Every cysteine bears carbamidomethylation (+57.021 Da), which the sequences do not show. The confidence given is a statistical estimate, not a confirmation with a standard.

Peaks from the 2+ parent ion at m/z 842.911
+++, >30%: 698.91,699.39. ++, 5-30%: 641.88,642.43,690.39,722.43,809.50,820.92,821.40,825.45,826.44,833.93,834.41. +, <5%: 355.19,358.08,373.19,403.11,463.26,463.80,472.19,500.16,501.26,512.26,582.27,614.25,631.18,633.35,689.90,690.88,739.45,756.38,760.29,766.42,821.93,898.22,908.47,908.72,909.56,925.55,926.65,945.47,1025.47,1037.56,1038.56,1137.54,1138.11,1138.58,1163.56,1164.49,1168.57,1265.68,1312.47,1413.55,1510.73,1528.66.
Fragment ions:
y(3): 373.19
y(5): 642.43
y(6): 739.45
y(7): 826.44
y(8): 925.55
y(8)++: 463.26
y(11)++: 641.88
y(12)++: 698.91
b(3): 403.11
b(4): 500.16
b(5): 631.18
b(6): 760.29
b(12): 1413.55
b(13): 1510.73
y(6)-NH3: 722.43
y(7)-NH3: 809.50
y(8)-NH3: 908.47
y(9)-NH3: 1037.56
y(11)-NH3: 1265.68
y(12)-H2O++: 689.90
b(10)-H2O: 1138.58
a(4): 472.19
precursor-H2O++: 833.93
b(4) iso1: 501.26
y(8) iso1: 926.65
y(9)-NH3 iso1: 1038.56
Best candidate: [+42.0106]-MDNPMEVSPIRTPR (confidence 99%)
Formula: C70H117N21O23S2 | Calculated monoisotopic mass: 1683.8073 Da | Bonds covered: 11 of 13 | Source protein: Peroxiredoxin (BAE27_01035, A0A1E7YS13) | Location: 1-14 | Measured neutral mass: 1683.807 Da | Order taken from the database: M1-D2, I10-R11

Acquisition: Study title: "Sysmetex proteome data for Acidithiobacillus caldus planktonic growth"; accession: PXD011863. The sample derives from Acidithiobacillus caldus. Sample conditions: material: planktonic cells. The proteins were cleaved with trypsin. Instrument for these spectra: LTQ Orbitrap Elite. Fragment m/z values are accurate only to about 0.5.